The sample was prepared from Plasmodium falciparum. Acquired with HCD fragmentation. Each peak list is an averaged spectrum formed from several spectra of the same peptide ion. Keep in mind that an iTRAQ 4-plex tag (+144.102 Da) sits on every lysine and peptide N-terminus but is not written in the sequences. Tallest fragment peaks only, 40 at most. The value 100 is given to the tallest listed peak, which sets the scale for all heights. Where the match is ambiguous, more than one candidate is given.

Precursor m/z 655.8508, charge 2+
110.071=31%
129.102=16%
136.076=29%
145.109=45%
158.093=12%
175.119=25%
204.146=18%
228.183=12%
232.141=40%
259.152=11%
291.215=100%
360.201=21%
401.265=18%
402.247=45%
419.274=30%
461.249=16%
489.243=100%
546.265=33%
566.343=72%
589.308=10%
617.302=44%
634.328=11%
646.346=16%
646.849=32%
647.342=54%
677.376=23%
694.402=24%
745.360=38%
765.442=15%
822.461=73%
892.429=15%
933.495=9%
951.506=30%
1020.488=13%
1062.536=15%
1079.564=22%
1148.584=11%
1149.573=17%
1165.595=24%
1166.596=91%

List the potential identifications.
SQEGAQFQK [99%]

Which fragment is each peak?
intact tag (145.109) | a1 (204.146) | b1 (232.141) | y1 (291.215) | b2 (360.201) | y2-H2O (401.265) | y2-NH3 (402.247) | y2 (419.274) | a3 (461.249) | b3 (489.243) | b4 (546.265) | y3 (566.343) | a5 (589.308) | b5 (617.302) | parent-H2O++ (646.849) | parent-NH3++ (647.342) | y4-NH3 (677.376) | y4 (694.402) | b6 (745.360) | y5 (765.442) | y6 (822.461) | b7 (892.429) | y7-H2O (933.495) | y7 (951.506) | b8 (1020.488) | y8-NH3 (1062.536) | y8 (1079.564)